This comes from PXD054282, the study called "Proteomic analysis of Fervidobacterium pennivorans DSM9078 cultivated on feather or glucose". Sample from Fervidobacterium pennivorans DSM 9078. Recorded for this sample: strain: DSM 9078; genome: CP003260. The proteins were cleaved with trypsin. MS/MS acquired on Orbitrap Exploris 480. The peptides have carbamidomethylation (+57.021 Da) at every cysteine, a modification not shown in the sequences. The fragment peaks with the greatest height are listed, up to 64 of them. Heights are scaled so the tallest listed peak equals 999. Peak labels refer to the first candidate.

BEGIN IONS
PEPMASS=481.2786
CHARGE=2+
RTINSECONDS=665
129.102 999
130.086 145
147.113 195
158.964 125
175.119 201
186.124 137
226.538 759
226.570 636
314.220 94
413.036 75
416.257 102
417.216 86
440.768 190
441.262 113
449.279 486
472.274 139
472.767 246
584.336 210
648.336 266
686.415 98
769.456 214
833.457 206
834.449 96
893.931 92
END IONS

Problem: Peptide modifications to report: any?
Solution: Reportable modification: yes; oxidation on M5.

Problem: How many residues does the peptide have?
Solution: 8 residues long.

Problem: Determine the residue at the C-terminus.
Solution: K (lysine).

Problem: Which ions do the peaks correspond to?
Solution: 147.113 y1 +K, 648.336 y5, 833.457 y7 +GK, 186.124 b2 +KG, 314.220 b3 +K, 129.102 y1-H2O, 130.086 y1-NH3, 769.456 y7-CH4SO, 449.279 precursor-CH4SO++, 472.274 precursor-H2O++, 472.767 precursor-NH3++

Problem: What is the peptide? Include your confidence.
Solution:
#1 KGKPM[+15.9949]KEK | almost certain, 99%

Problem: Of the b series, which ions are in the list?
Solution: b2 and b3.

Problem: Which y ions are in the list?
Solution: y1, y5 and y7.

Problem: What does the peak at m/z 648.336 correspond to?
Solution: mz=648.336; ion=y5; description=the last 5 residues (PMKEK), charge 1+